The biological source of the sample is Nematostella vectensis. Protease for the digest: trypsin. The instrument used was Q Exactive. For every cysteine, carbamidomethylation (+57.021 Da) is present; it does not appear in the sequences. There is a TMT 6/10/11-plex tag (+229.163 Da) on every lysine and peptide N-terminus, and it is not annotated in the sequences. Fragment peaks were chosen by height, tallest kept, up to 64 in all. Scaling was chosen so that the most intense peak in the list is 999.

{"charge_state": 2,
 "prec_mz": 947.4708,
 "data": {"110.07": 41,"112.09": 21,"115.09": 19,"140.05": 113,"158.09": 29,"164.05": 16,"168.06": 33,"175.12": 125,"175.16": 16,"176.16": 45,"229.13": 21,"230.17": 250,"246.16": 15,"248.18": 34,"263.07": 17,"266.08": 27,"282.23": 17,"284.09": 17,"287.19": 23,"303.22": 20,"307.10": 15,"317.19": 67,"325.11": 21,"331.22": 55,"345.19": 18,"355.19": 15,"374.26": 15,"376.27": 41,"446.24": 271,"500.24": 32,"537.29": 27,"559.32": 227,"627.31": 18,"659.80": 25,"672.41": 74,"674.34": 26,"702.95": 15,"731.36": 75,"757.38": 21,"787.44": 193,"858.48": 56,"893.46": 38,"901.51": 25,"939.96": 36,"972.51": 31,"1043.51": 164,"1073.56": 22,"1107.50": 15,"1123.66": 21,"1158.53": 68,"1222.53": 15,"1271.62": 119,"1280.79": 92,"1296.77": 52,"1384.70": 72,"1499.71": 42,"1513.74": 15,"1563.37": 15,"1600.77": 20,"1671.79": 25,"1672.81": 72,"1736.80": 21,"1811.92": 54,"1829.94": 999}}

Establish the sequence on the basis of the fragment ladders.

The neutral mass is 1892.927 Da for the 2+ precursor at m/z 947.4708.

Stepping through the y ions from the C-terminus, beginning from water plus a proton (19.018):
y1 175.12: +156.10 = R
y2 246.16: +71.04 = A
y3 317.19: +71.03 = A
y? 674.34: +357.15 = an unassigned stretch
y? 1107.50: +433.16 = an unassigned stretch
y? 1222.53: +115.03 = D
End of the y ladder to MH+: 671.40 = an unassigned stretch

b fragments, read from the N-terminus, starting with one proton (1.007):
b1 331.22: +330.21 = T with the terminal +229.16
b2 446.24: +115.02 = D
b3 559.32: +113.08 = L/I
b4 672.41: +113.09 = L/I
b5 787.44: +115.03 = D
b6 858.48: +71.04 = A
b7 972.51: +114.03 = N
b8 1073.56: +101.05 = T

From b 1073.56, y 674.34 and the neutral mass: 147.04 = M(+15.99)

That gives TDLLDANTM(ox)[357.15]AAR; these steps do not settle the rest. I and L are not distinguished.

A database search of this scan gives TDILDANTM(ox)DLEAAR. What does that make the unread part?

The gap of 357.15 is DLE, calculated 357.154.
The peptide's calculated mass is 1892.935 Da.

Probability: 99%
Assigned peaks: {"112.09": "immonium R-NH3", "158.09": "y1-NH3", "175.12": "y1", "229.13": "y2-NH3", "230.17": "cleaved tag", "246.16": "y2", "303.22": "a1", "317.19": "y3", "331.22": "b1", "446.24": "b2", "559.32": "b3", "659.80": "y12-NH3++", "672.41": "b4", "674.34": "y6", "757.38": "y7-CH4SO", "787.44": "b5", "858.48": "b6", "972.51": "b7", "1043.51": "y10-CH4SO", "1073.56": "b8", "1107.50": "y10", "1158.53": "y11-CH4SO", "1222.53": "y11", "1271.62": "y12-CH4SO", "1384.70": "y13-CH4SO", "1513.74": "b12-CH4SO"}